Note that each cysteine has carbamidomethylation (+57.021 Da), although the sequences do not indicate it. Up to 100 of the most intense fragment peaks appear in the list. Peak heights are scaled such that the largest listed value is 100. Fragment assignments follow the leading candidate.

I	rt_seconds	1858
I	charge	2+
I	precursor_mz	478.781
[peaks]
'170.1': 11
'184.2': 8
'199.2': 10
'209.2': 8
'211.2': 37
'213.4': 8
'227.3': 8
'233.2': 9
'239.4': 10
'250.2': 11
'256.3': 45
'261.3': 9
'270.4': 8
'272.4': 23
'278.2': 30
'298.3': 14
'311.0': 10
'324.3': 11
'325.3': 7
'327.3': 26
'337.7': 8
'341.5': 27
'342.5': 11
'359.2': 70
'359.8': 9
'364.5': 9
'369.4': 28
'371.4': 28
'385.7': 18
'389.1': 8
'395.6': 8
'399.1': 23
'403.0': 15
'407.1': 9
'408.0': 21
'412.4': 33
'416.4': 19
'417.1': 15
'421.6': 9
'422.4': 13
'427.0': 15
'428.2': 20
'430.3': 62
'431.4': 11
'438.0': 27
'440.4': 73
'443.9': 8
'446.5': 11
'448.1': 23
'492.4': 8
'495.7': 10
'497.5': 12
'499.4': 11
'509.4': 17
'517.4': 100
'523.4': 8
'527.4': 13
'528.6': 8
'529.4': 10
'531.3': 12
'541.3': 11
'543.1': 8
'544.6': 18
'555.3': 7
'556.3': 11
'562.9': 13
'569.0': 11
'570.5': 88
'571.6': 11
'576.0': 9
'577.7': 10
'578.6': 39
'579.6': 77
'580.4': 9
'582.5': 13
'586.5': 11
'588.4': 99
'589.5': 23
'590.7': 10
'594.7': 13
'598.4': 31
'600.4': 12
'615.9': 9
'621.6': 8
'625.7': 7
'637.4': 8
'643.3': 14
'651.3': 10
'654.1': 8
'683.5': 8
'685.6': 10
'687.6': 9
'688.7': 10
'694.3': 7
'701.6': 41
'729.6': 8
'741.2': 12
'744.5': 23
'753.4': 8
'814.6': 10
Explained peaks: 272.4 is y2 +PR; 359.2 is y3 +S; 430.3 is y4 +A; 517.4 is y5 +S; 588.4 is y6 +A; 701.6 is y7 +L; 814.6 is y8 +L; 256.3 is b3 +AAL; 369.4 is b4 +L; 440.4 is b5 +A; 527.4 is b6 +S; 598.4 is b7 +A; 685.6 is b8 +S; 683.5 is y7-H2O; 422.4 is b5-H2O; 499.4 is y5-H2O or a6; 431.4 is y4 M+1; 589.5 is y6 M+1
Putative peptide: AALLASASPR
Reliability: 99%
Lower-ranked matches: none
Modified residues: none | Molecular formula: C41H73N13O13 | Theoretical neutral mass: 955.5451 Da | Matched intensity: 36% | Bond coverage: 7 of 9 | Precursor neutral mass: 955.547 Da | Stretches of unproven order: P9-R10

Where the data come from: The sample comes from Sus scrofa domesticus. The sample: strain: Pietrain; material: epididymal spermatozoa; health: mature fertile; fraction: gel band 19; extract: SDS extraction, SDS-PAGE in-gel tryptic digest. Enzyme: trypsin. Data were collected with CID fragmentation on LTQ Orbitrap Velos. The fragment scans are low resolution (about ±0.5 m/z).